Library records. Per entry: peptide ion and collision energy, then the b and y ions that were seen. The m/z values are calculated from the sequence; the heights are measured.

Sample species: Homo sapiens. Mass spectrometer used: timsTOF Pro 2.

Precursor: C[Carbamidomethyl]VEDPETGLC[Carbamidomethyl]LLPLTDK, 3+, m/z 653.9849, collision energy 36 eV
(262.140;44) "y2", (363.187;53) "y3", (480.265;86) "y8^2+", (504.176;52) "b4", (573.324;34) "y5"
(601.229;66) "b5", (615.842;100) "y11^2+", (686.408;94) "y6", (730.271;45) "b6", (799.492;55) "y7"
(831.319;9) "b7", (888.340;23) "b8", (959.523;49) "y8", (1001.424;34) "b9", (1230.676;33) "y11"
(1274.539;39) "b11"

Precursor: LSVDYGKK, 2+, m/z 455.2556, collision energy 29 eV
(275.208;22) "y2", (332.229;46) "y3", (495.293;26) "y4", (610.320;47) "y5", (709.388;7) "y6"
(796.420;100) "y7"

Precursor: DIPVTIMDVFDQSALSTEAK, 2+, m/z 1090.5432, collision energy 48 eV
(326.171;90) "b3", (347.193;92) "y3", (425.239;55) "b4", (448.240;82) "y4", (526.287;66) "b5"
(535.272;58) "y5", (639.371;100) "b6", (648.356;72) "y6", (719.393;69) "y7", (770.412;31) "b7"
(806.425;76) "y8", (885.439;19) "b8", (934.484;66) "y9", (984.507;21) "b9", (1049.511;52) "y10"
(1131.575;51) "b10", (1196.579;79) "y11", (1246.602;41) "b11", (1295.648;76) "y12", (1410.675;47) "y13"
(1541.715;50) "y14", (1654.799;50) "y15"

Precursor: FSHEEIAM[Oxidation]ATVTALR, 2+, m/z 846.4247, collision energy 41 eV
(372.167;44) "b3", (460.288;27) "y4", (501.209;93) "b4", (559.356;27) "y5", (630.252;100) "b5"
(660.404;53) "y6", (731.441;29) "y7", (743.336;50) "b6", (814.373;21) "b7", (878.476;33) "y8"
(949.514;52) "y9", (961.408;61) "b8", (1032.446;33) "b9", (1133.493;36) "b10", (1191.640;27) "y11"
(1232.562;5) "b11", (1320.683;12) "y12"

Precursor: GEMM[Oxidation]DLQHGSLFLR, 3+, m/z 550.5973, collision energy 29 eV
(288.203;14) "y2", (318.112;46) "b3", (415.238;57) "y7^2+", (435.271;27) "y3", (465.147;26) "b4"
(479.267;38) "y8^2+", (508.202;9) "b9^2+", (535.809;25) "y9^2+", (548.355;26) "y4", (593.322;51) "y10^2+"
(635.388;17) "y5", (666.840;75) "y11^2+", (692.409;100) "y6", (693.258;19) "b6", (732.360;100) "y12^2+"
(738.336;12) "b13^2+", (821.317;11) "b7", (829.468;52) "y7", (957.526;16) "y8", (1070.611;12) "y9"
(1185.637;15) "y10"

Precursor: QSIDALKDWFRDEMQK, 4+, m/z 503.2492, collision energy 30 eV
(406.212;43) "y3", (444.209;42) "b4", (477.229;31) "y7^2+", (570.269;44) "y8^2+", (627.782;100) "y9^2+"
(628.330;22) "b6", (650.281;31) "y5", (691.830;56) "y10^2+", (748.372;54) "y11^2+", (783.890;80) "y12^2+"
(841.404;66) "y13^2+", (868.409;5) "b14^2+", (953.451;30) "y7", (1254.557;20) "y9"

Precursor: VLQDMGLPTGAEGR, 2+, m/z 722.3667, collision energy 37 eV
(213.160;8) "b2", (232.140;7) "y2", (341.218;6) "b3", (361.183;5) "y3", (432.220;6) "y4"
(456.245;10) "b4", (489.242;6) "y5", (587.286;6) "b5", (590.289;8) "y6", (644.307;6) "b6"
(687.342;100) "y7", (757.391;17) "b7", (800.426;13) "y8", (857.448;30) "y9", (988.488;11) "y10"
(1012.513;3) "b10", (1103.515;10) "y11", (1212.593;2) "b12", (1231.574;4) "y12", (1269.614;2) "b13"
(1344.658;4) "y13"

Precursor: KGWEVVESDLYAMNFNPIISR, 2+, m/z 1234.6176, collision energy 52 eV
(262.151;98) "y2", (488.319;45) "y4", (501.246;98) "b4", (915.457;100) "b8", (960.526;55) "y8"
(1091.567;65) "y9", (1162.604;22) "y10"

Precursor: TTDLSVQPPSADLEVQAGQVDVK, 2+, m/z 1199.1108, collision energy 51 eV
(518.246;79) "b5", (617.314;100) "b6", (645.357;52) "y6", (716.394;34) "y7", (745.373;80) "b7"
(844.452;53) "y8", (943.521;57) "y9", (1652.849;22) "y16"

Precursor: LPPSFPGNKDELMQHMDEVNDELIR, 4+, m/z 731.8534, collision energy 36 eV
(530.330;55) "y4", (591.793;57) "b11^2+", (639.350;62) "b6", (645.357;31) "y5", (648.335;41) "b12^2+"
(685.822;48) "y11^2+", (696.372;24) "b7", (759.400;100) "y6", (810.414;21) "b8", (858.468;41) "y7"
(871.914;54) "y14^2+", (936.435;15) "y15^2+", (987.511;21) "y8", (993.948;56) "y16^2+", (1053.536;43) "b10"
(1057.996;50) "y17^2+", (1102.537;31) "y9", (1140.525;38) "b20^2+", (1192.054;45) "y20^2+", (1319.102;31) "b23^2+"
(1498.695;34) "y12"

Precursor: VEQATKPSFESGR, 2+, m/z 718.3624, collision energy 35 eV
(428.214;55) "b4", (448.215;27) "y4", (529.262;100) "b5", (779.368;60) "y7", (1079.548;58) "y10"

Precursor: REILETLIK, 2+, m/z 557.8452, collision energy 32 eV
(260.197;100) "y2", (373.281;47) "y3", (399.235;51) "b3", (512.319;31) "b4", (641.362;46) "b5"
(716.455;42) "y6", (742.409;59) "b6", (855.493;62) "b7", (968.578;30) "b8"

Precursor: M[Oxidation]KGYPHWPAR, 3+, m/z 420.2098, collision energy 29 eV
(343.209;71) "y3", (529.288;100) "y4", (556.293;60) "y9^2+", (593.275;47) "b5", (666.347;69) "y5"
(730.334;50) "b6", (763.400;44) "y6"

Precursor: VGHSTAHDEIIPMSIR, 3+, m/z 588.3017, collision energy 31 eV
(294.156;26) "b3", (302.168;23) "y5^2+", (375.235;5) "y3", (403.183;22) "b8^2+", (467.704;37) "b9^2+"
(506.276;8) "y4", (524.246;12) "b10^2+", (553.273;17) "b6", (603.328;100) "y5", (605.816;29) "y10^2+"
(690.332;16) "b7", (716.412;18) "y6", (735.375;20) "y13^2+", (805.359;14) "b8", (829.496;24) "y7"
(832.415;19) "y15^2+", (934.401;15) "b9", (958.539;20) "y8", (1047.485;16) "b10", (1073.566;5) "y9"
(1160.569;15) "b11", (1210.625;11) "y10"